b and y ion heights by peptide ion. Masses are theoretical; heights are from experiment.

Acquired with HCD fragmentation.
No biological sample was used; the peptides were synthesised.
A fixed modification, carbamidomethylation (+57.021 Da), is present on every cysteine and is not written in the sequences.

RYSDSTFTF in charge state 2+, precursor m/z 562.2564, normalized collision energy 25
  166.086|0.41 <y1>
  267.134|0.58 <y2>
  414.202|0.02 <y3>
  429.193|0.03 <b7(2+)>
  479.717|0.27 <b8(2+)>
  522.231|0.05 <b4>
  609.263|0.05 <b5>
  710.310|0.38 <b6>
  857.379|1.00 <b7>
  958.427|0.45 <b8>

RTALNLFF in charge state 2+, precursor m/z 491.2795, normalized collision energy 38
  166.086|0.29 <y1>
  278.664|0.02 <b5(2+)>
  313.155|0.09 <y2>
  329.193|0.10 <b3>
  442.277|0.14 <b4>
  556.320|1.00 <b5>
  669.404|0.46 <b6>
  816.473|0.08 <b7>

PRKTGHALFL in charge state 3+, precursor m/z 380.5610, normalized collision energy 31
  132.102|0.43 <y1>
  254.161|0.05 <b2>
  279.170|0.10 <y2>
  339.196|0.26 <b6(2+)>
  374.714|1.00 <b7(2+)>
  379.713|0.02 <y7(2+)>
  431.256|0.52 <b8(2+)>
  504.791|0.03 <b9(2+)>
  540.325|0.04 <b5>
  677.384|0.05 <b6>
  748.421|0.04 <b7>
  861.505|0.03 <b8>

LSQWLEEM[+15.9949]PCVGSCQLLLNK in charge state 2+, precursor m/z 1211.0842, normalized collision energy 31
  201.123|0.04 <b2>
  261.156|0.25 <y2>
  329.182|0.18 <b3>
  374.240|0.21 <y3>
  487.324|0.15 <y4>
  515.261|0.28 <b4>
  600.408|0.04 <y5>
  628.345|0.14 <b5>
  728.466|0.04 <y6>
  757.388|0.05 <b6>
  886.430|0.06 <b7>
  975.529|0.07 <y8>
  1032.551|0.36 <y9>
  1033.466|0.13 <b8>
  1131.619|0.06 <y10>
  1388.703|1.00 <y12>
  1535.738|0.14 <y13>
  1664.781|0.05 <y14>
  1793.823|0.11 <y15>

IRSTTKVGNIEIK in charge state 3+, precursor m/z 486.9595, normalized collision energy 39
  147.113|1.00 <y1>
  260.197|0.77 <y2>
  270.192|0.19 <b2>
  337.198|0.02 <y6(2+)>
  344.211|0.05 <b6(2+)>
  357.224|0.11 <b3>
  389.239|0.25 <y3>
  393.745|0.41 <b7(2+)>
  422.256|0.15 <b8(2+)>
  450.779|0.02 <y8(2+)>
  458.272|0.26 <b4>
  479.277|0.21 <b9(2+)>
  502.324|0.13 <y4>
  535.819|0.15 <b10(2+)>
  559.320|0.69 <b5>
  600.341|0.11 <b11(2+)>
  616.366|0.12 <y5>
  673.388|0.72 <y6>
  687.415|0.83 <b6>
  772.456|0.23 <y7>
  786.483|0.07 <b7>
  843.505|0.05 <b8>
  900.551|0.02 <y8>
  957.548|0.06 <b9>
  1199.674|0.02 <b11>

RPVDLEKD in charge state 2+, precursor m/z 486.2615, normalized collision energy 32
  134.045|0.02 <y1>
  262.140|0.29 <y2>
  353.230|0.04 <b3>
  391.182|0.03 <y3>
  468.257|0.60 <b4>
  504.266|0.05 <y4>
  581.341|0.36 <b5>
  619.293|0.02 <y5>
  710.383|1.00 <b6>
  815.415|0.03 <y7>
  838.478|0.02 <b7>

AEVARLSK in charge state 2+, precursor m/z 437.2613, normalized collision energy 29
  147.113|0.18 <y1>
  201.087|0.61 <b2>
  234.145|0.09 <y2>
  300.155|0.04 <b3>
  337.221|0.29 <y6(2+)>
  347.229|0.03 <y3>
  401.743|0.17 <y7(2+)>
  503.330|0.07 <y4>
  574.367|0.55 <y5>
  640.378|0.05 <b6>
  673.436|1.00 <y6>
  727.410|0.12 <b7>
  802.478|0.12 <y7>

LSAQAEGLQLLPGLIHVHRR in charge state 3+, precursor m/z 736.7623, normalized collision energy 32
  175.119|0.17 <y1>
  201.123|0.15 <b2>
  272.160|0.02 <b3>
  400.219|0.04 <b4>
  471.256|0.03 <b5>
  542.828|0.22 <y9(2+)>
  599.370|0.16 <y10(2+)>
  655.912|0.22 <y11(2+)>
  719.941|0.25 <y12(2+)>
  776.483|0.12 <y13(2+)>
  804.994|0.85 <y14(2+)>
  869.515|0.72 <y15(2+)>
  905.034|1.00 <y16(2+)>
  969.063|0.23 <y17(2+)>
  1004.582|0.21 <y18(2+)>
  1048.098|0.18 <y19(2+)>
  1084.649|0.05 <y9>

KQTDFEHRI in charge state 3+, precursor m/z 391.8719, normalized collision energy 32
  132.102|0.07 <y1>
  213.135|0.21 <y3(2+)>
  288.203|0.25 <y2>
  351.190|0.19 <y5(2+)>
  408.704|0.07 <y6(2+)>
  425.262|1.00 <y3>
  459.227|0.05 <y7(2+)>
  473.235|0.18 <b4>
  554.305|0.46 <y4>
  620.304|0.05 <b5>
  701.373|0.27 <y5>
  816.400|0.20 <y6>
  917.448|0.09 <y7>

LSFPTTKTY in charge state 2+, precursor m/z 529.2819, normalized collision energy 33
  182.081|0.10 <y1>
  201.123|0.24 <b2>
  283.129|0.07 <y2>
  355.690|0.75 <y6(2+)>
  411.224|0.17 <y3>
  429.224|0.18 <y7(2+)>
  512.271|0.16 <y4>
  613.319|0.22 <y5>
  710.372|1.00 <y6>
  857.440|0.14 <y7>
  876.483|0.04 <b8>
  944.472|0.12 <y8>

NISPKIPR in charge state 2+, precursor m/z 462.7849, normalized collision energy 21
  175.119|0.02 <y1>
  228.134|0.58 <b2>
  257.179|0.01 <y4(2+)>
  272.172|0.08 <y2>
  305.705|0.09 <y5(2+)>
  315.166|0.18 <b3>
  349.221|1.00 <y6(2+)>
  385.256|0.04 <y3>
  405.763|0.13 <y7(2+)>
  513.351|0.02 <y4>
  610.404|0.68 <y5>
  653.398|0.04 <b6>
  697.436|0.79 <y6>

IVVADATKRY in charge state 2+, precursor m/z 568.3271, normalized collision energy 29
  182.081|0.02 <y1>
  213.160|0.83 <b2>
  312.228|0.17 <b3>
  319.685|0.02 <y5(2+)>
  338.182|0.04 <y2>
  377.198|0.06 <y6(2+)>
  383.265|0.03 <b4>
  412.717|0.18 <y7(2+)>
  462.251|0.91 <y8(2+)>
  466.277|0.03 <y3>
  477.790|0.04 <b9(2+)>
  498.292|0.02 <b5>
  511.785|0.33 <y9(2+)>
  567.325|0.09 <y4>
  638.362|0.24 <y5>
  753.389|0.33 <y6>
  824.426|0.65 <y7>
  923.495|1.00 <y8>
  1022.563|0.08 <y9>

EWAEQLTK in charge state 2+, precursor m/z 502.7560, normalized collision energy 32
  147.113|0.15 <y1>
  248.160|0.29 <y2>
  316.129|0.03 <b2>
  345.195|0.03 <y6(2+)>
  361.245|0.19 <y3>
  489.303|0.25 <y4>
  618.346|0.37 <y5>
  689.383|1.00 <y6>
  875.462|0.04 <y7>